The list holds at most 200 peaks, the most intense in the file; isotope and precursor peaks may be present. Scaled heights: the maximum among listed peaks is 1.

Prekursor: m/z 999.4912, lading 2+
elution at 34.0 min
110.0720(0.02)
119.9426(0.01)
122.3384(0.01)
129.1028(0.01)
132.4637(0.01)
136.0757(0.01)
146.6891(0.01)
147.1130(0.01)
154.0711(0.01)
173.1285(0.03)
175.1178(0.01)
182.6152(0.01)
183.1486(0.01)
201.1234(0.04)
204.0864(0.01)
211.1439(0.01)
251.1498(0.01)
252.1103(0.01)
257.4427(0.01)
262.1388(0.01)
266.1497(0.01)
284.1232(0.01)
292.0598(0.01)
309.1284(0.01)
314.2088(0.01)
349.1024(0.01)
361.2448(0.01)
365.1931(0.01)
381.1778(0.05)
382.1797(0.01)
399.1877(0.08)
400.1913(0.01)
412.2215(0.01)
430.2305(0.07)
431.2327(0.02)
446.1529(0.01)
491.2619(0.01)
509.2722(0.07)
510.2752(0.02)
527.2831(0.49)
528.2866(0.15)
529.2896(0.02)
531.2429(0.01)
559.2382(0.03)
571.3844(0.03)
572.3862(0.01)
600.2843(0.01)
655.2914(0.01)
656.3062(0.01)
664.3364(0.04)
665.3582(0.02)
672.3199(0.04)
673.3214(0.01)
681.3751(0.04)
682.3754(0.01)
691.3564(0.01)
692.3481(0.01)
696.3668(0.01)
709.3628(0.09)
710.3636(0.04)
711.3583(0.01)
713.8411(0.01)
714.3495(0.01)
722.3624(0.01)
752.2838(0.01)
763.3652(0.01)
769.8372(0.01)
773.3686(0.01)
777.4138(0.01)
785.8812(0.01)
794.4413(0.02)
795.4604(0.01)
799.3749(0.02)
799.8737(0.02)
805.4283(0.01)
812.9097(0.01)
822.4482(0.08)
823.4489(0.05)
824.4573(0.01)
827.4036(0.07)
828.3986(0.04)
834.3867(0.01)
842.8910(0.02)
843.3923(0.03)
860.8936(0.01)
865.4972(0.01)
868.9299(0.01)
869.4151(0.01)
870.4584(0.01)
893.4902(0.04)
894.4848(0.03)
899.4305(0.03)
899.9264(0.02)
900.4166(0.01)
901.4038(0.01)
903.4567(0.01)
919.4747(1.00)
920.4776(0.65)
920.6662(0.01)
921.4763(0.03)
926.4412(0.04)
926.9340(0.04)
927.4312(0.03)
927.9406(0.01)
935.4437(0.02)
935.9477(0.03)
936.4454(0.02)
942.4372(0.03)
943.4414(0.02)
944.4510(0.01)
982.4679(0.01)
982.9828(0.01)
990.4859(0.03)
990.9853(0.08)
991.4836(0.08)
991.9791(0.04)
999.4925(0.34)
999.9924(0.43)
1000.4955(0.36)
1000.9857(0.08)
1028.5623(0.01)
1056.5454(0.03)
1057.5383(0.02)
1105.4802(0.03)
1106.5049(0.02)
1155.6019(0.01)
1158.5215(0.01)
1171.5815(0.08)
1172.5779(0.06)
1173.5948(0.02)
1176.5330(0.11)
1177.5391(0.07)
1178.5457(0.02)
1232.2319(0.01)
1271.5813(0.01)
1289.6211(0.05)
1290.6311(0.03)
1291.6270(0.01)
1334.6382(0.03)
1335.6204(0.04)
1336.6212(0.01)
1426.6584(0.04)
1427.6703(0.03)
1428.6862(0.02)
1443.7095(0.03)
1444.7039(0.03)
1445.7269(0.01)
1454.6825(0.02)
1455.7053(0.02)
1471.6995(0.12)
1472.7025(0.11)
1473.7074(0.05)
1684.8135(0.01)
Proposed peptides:
- SLLSGNHIAYDYHPPADK 99%
Mass error: +1.8 ppm
Share of listed intensity explained: 60%
Bond coverage: 14 of 17
Protein match: Histone-lysine N-methyltransferase SETDB1 (SETDB1, Q15047)
Position in protein: 240-257
Taxon: Homo sapiens
Neutral mass: 1996.968 Da
Order not shown by the fragments: S1-L2, G5-N6, P15-A16
Annotation:
ion	m/z
immonium H	110.0720
y1-H2O	129.1028
immonium Y	136.0757
y1	147.1130
a2	173.1285
b2	201.1234
internal HI	251.1498
internal NH	252.1103
y2	262.1388
internal PPA	266.1497
internal PAD	284.1232
internal GNH	309.1284
b3	314.2088
internal NHI	365.1931
internal PPAD	381.1778
internal PPAD 13C	382.1797
y4-H2O	412.2215
y4	430.2305
y4 13C	431.2327
y5-H2O	509.2722
y5-H2O 13C	510.2752
y5	527.2831
y5 13C	528.2866
y5 13C2	529.2896
y6	664.3364
b7-H2O	691.3564
b7-NH3	692.3481
b7	709.3628
b7 13C	710.3636
y12++	713.8411
y12++ 13C	714.3495
y14++	799.3749
y14++ 13C	799.8737
b8-NH3	805.4283
b8	822.4482
b8 13C	823.4489
b8 13C2	824.4573
y7	827.4036
y15-NH3++	834.3867
y15++	842.8910
y15++ 13C	843.3923
b16++	868.9299
b9	893.4902
y16++	899.4305
y16++ 13C	899.9264
b17++	926.4412
y8	942.4372
y8 13C	943.4414
y8 13C2	944.4510
precursor-H2O++	990.4859
precursor-NH3++	990.9853
precursor-NH3++ 13C	991.4836
precursor-NH3++ 13C2	991.9791
precursor++	999.4925
precursor++ 13C	999.9924
precursor++ 13C2	1000.4955
b10	1056.5454
y9	1105.4802
y10-H2O	1158.5215
b11	1171.5815
b11 13C	1172.5779
y10	1176.5330
y10 13C	1177.5391
y10 13C2	1178.5457
y11	1289.6211
y11 13C	1290.6311
y11 13C2	1291.6270
b12	1334.6382
y12	1426.6584
y12 13C	1427.6703
a13	1443.7095
a13 13C	1444.7039
b13-NH3	1454.6825
b13	1471.6995
b13 13C	1472.7025
b13 13C2	1473.7074

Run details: This one is from Homo sapiens. Peptides were produced with trypsin as the protease. The spectra were recorded with HCD fragmentation.